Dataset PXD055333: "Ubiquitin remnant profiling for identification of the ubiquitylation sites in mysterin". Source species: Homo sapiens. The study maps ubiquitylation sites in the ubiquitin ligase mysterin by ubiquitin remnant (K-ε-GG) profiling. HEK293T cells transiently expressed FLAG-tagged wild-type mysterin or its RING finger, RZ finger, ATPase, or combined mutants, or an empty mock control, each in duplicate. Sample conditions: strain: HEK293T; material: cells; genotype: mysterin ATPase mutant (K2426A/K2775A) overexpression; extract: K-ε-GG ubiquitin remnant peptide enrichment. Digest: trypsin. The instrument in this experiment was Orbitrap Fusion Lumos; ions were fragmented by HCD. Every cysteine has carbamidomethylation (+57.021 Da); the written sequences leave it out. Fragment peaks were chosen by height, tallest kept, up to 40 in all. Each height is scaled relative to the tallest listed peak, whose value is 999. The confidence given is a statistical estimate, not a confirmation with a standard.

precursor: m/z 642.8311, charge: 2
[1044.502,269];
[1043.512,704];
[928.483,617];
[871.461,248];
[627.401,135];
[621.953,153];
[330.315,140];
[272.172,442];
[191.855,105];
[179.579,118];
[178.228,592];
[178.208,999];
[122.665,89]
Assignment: AGLDGDEK[+114.0429]LPR
Reliability: 0.99
Other contenders: none
Calculated mass: 1283.6470 Da
Error: +0.5 ppm
Intensity explained: 44%
Bond coverage: 4 of 10
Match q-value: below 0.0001
Protein match: Killer cell lectin-like receptor subfamily G member 2 (KLRG2, A4D1S0)
Position in protein: 237-247
Taxon: Homo sapiens
Measured neutral mass: 1283.648 Da
Order not shown by the fragments: A1-L3, D6-L9, P10-R11
Fragment annotation:
272.172	y2
871.461	y6
928.483	y7
1043.512	y8